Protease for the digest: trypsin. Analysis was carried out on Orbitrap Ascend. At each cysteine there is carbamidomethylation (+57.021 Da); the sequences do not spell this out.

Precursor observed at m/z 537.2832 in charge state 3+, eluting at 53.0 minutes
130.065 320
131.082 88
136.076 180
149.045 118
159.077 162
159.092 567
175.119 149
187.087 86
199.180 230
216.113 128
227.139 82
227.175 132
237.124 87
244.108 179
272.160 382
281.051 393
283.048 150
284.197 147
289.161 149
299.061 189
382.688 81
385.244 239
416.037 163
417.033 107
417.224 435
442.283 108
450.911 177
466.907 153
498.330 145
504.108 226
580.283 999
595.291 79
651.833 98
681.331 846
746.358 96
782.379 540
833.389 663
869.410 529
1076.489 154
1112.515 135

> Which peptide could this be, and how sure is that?
TGILLGWSTTYQNR (99%)

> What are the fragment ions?
131.082 [a2] | 136.076 [imm. Y] | 159.077 [b2] | 159.092 [imm. W] | 175.119 [y1] | 199.180 [int(IL-CO)] | 216.113 [int(GW-CO)] | 227.175 [int(IL)] | 244.108 [int(GW)] | 272.160 [b3] | 284.197 [int(GIL)] | 289.161 [y2] | 382.688 [y6-H2O++] | 385.244 [b4] | 417.224 [y3] | 498.330 [b5] | 580.283 [y4] | 681.331 [y5] | 782.379 [y6] | 869.410 [y7] | 1112.515 [y9]

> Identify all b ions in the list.
b2, b3, b4 and b5.

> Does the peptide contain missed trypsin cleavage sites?
Count: 0.

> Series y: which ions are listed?
y1, y2, y3, y4, y5, y6, y7 and y9.

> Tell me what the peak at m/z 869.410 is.
Peak at m/z 869.410, assigned y7: the last 7 residues (STTYQNR), charge 1+.